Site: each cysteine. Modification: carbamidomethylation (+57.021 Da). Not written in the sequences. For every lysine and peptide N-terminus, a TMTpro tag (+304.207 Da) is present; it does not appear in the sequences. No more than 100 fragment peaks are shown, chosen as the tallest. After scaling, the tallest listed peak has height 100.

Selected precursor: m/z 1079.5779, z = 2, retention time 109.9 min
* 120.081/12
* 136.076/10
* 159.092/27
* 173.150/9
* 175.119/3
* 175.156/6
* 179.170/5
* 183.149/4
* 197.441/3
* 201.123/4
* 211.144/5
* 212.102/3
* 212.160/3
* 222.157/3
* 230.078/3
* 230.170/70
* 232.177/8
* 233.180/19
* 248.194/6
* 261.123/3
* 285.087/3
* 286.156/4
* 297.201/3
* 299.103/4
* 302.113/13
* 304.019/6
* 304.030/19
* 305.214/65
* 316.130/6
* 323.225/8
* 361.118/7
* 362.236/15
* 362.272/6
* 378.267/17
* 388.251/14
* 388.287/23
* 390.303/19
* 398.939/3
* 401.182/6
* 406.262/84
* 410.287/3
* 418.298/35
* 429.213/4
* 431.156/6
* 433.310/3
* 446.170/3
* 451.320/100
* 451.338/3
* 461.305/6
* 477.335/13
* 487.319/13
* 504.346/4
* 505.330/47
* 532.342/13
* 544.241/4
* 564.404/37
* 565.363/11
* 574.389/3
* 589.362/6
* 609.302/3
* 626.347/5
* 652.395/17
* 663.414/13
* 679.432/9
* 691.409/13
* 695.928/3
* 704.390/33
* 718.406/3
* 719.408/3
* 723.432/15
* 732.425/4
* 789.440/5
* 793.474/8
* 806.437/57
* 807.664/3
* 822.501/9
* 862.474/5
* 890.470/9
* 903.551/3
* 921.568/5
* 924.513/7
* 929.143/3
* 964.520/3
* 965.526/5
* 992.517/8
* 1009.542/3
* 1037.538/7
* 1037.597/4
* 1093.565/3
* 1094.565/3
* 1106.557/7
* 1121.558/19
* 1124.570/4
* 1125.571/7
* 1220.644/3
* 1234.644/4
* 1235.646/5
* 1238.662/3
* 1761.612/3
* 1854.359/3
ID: TVWDWELMNDIK (confident)
PTMs: only the fixed ones; Calculated monoisotopic mass: 2157.1426 Da; Share of listed intensity explained: 52%; Bond coverage: 11 of 11; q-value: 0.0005; Source protein: Endoplasmin (Hsp90b1, Q66HD0); Protein positions: 329-340; Taxon: Rattus norvegicus; Observed mass: 2157.141 Da; Residues whose order the peaks leave open: none
Assignments: imm(W) (159.092), int. ND (230.078), int. VW (286.156), int. WD (302.113), intact tag (305.214), int. WE (316.130), int. MND (361.118), a(1) (378.267), int. VWD (401.182), b(1) (406.262), int. WEL (429.213), int. DWE (431.156), y(1)-H2O (433.310), y(1) (451.320), a(2) (477.335), b(2)-H2O (487.319), b(2) (505.330), int. DWEL (544.241), y(2) (564.404), a(3) (663.414), y(3) (679.432), b(3) (691.409), y(4) (793.474), b(4) (806.437), y(5) (924.513), a(5) (964.520), b(5) (992.517), y(6) (1037.597), a(6) (1093.565), a(6) iso1 (1094.565), b(6) (1121.558), b(7) (1234.644), b(7) iso1 (1235.646)

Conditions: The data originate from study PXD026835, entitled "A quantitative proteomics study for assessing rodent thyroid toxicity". The sample was obtained from Rattus norvegicus. Recorded for this sample: strain: Wistar (RjHan:WI), male; material: liver; fraction: 1. Proteolytic enzyme: trypsin. Instrument: Q Exactive HF (fragmentation by HCD).